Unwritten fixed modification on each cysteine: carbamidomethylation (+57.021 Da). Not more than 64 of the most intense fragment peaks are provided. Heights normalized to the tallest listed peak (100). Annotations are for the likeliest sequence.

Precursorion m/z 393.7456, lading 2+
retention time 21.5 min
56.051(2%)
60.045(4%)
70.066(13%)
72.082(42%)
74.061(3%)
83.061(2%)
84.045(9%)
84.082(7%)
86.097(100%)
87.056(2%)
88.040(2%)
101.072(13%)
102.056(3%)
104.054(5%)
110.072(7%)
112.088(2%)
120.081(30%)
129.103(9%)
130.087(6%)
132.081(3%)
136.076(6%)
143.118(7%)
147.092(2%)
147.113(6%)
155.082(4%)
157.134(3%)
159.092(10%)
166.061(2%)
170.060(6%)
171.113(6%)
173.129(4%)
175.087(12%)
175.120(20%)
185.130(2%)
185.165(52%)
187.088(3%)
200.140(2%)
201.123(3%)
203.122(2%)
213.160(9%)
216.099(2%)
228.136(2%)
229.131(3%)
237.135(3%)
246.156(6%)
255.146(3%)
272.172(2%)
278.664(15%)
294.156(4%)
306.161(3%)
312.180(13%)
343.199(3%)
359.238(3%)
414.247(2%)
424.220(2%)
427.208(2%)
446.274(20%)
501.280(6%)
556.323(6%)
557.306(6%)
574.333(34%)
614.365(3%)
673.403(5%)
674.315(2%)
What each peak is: 60.045 (immonium S) | 72.082 (immonium V) | 84.045 (immonium Q-NH3) | 86.097 (immonium L/I) | 101.072 (immonium Q) | 112.088 (immonium R-NH3) | 157.134 (int. LA-CO) | 173.129 (int. SL-CO) | 175.120 (y1) | 185.130 (int. LA) | 185.165 (a2) | 200.140 (int. VQ-CO) | 201.123 (int. SL) | 213.160 (b2) | 216.099 (int. QS) | 228.136 (int. VQ) | 229.131 (y2-NH3) | 246.156 (y2) | 278.664 (y5-H2O++) | 359.238 (y3) | 446.274 (y4) | 556.323 (y5-H2O) | 557.306 (y5-NH3) | 574.333 (y5) | 673.403 (y6)
Match: LVQSLAR [firm, 99%]
Modifications: none | Chemical formula: C34H63N11O10 | Calculated mass: 785.4759 Da | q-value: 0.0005 | From protein: PTS EIIA type-4 domain-containing protein (FUG_LOCUS145027, A0A679PNI0) | Protein positions: 20-26 | Protein's organism: Gibberella zeae

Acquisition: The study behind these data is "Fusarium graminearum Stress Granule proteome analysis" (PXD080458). Derived from Fusarium graminearum. Recorded for this sample: extract: stress granule-enriched fraction. Digestion: trypsin. Note that the instrument was Q Exactive.